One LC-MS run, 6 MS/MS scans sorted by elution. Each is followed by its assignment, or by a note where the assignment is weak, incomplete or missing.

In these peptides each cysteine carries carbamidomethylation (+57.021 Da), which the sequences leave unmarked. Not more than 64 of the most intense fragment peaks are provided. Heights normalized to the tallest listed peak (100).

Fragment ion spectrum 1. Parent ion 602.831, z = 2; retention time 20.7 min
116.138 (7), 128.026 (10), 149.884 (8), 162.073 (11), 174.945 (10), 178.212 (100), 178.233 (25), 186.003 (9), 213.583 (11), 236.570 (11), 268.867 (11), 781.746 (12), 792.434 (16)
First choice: VAELHK[GG]THR (confidence 0.60); alternatively another sequence or form (confidence 0.40)
Fragment annotation: b6 = 792.434

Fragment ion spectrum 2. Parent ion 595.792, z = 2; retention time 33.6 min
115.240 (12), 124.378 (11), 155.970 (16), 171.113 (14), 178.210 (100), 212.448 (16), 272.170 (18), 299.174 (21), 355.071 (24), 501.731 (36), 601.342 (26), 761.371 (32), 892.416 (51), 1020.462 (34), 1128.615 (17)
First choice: AVQMCSK[GG]PR (confidence 0.99)
Modified residues: a diglycine remnant of ubiquitin on K7 | Species: Homo sapiens
Fragment annotation: b2 = 171.113 | y2 = 272.170 | b3 = 299.174 | y7-18^2+ = 501.731 | y4 = 601.342 | y5 = 761.371 | y6 = 892.416 | y7 = 1020.462

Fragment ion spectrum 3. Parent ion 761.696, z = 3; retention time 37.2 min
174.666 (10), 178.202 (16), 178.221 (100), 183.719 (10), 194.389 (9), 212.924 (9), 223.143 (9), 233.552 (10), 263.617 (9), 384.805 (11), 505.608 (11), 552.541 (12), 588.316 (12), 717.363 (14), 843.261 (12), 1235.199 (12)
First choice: LQQQQRPEDAEDGAEGGGK[GG]R (confidence 0.60); alternatively another sequence or form (confidence 0.40)
Fragment annotation: y5 = 588.316 | y6 = 717.363

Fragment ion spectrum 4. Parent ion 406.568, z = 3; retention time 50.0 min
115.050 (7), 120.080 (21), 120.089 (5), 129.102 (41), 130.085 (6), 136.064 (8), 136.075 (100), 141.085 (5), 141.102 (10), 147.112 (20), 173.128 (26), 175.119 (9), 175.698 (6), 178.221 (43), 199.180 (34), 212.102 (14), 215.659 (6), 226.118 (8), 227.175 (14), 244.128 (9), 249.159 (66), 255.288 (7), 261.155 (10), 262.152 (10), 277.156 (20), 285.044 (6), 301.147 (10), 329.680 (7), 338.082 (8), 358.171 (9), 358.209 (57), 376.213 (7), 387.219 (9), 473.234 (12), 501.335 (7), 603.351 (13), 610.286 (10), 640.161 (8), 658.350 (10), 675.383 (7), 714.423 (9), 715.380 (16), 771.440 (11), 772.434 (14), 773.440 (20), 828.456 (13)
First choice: YLILK[GG]DPNK (confidence 0.99)
Modified residues: a diglycine remnant of ubiquitin on K5 | Species: Homo sapiens
Fragment annotation: y1-18 = 129.102 | y1-17 = 130.085 | immonium Y = 136.075 | y1 = 147.112 | LI-28 internal = 199.180 | PN internal = 212.102 | LI internal = 227.175 | y2-17 = 244.128 | a2 = 249.159 | y2 = 261.155 | b2 = 277.156 | K[GG]D internal = 358.171 | y3 = 358.209 | y4 = 473.234 | y5 = 715.380 | y6 = 828.456

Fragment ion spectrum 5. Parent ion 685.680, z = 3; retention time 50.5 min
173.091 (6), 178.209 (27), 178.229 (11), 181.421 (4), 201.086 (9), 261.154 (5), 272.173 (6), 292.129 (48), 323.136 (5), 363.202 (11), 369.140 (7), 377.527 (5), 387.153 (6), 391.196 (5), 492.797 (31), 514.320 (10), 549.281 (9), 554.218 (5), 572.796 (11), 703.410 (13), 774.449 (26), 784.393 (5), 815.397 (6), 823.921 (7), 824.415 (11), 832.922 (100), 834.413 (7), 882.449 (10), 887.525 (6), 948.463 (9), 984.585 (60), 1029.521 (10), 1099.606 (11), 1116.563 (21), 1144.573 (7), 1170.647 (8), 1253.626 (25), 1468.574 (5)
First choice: SGFVPNTVHSSEEAVK[GG]PR (confidence 0.90)
Modified residues: a diglycine remnant of ubiquitin on K16 | Species: Homo sapiens
Fragment annotation: EA-28 internal = 173.091 | EA internal = 201.086 | y2 = 272.173 | b3 = 292.129 | a4 = 363.202 | b4 = 391.196 | y3 = 514.320 | PNTVH internal = 549.281 | y13^2+ = 784.393 | y14-18^2+ = 823.921 | y14-17^2+ = 824.415 | y14^2+ = 832.922 | y15^2+ = 882.449 | y8 = 1029.521 | y9 = 1116.563 | y10 = 1253.626

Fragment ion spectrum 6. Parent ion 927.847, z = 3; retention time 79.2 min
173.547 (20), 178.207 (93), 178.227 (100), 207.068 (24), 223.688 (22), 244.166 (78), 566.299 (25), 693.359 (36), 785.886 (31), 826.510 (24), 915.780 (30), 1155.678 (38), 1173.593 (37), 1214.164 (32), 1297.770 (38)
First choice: LIQPDHPQISQQVAASLEK[GG]NLIPK (confidence 0.90)
Modified residues: a diglycine remnant of ubiquitin on K19 | Species: Homo sapiens
Fragment annotation: y2 = 244.166 | b12^2+ = 693.359 | y6 = 826.510 | y9 = 1155.678 | y21^2+ = 1214.164 | y11 = 1297.770

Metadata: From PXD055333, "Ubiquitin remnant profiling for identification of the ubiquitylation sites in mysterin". The sample comes from Homo sapiens. The sample: strain: HEK293T; material: cells; genotype: mysterin RZ finger mutant (H4509A) overexpression; extract: K-ε-GG ubiquitin remnant peptide enrichment. Digestion: trypsin. The instrument was Orbitrap Fusion Lumos, and the fragmentation method was HCD.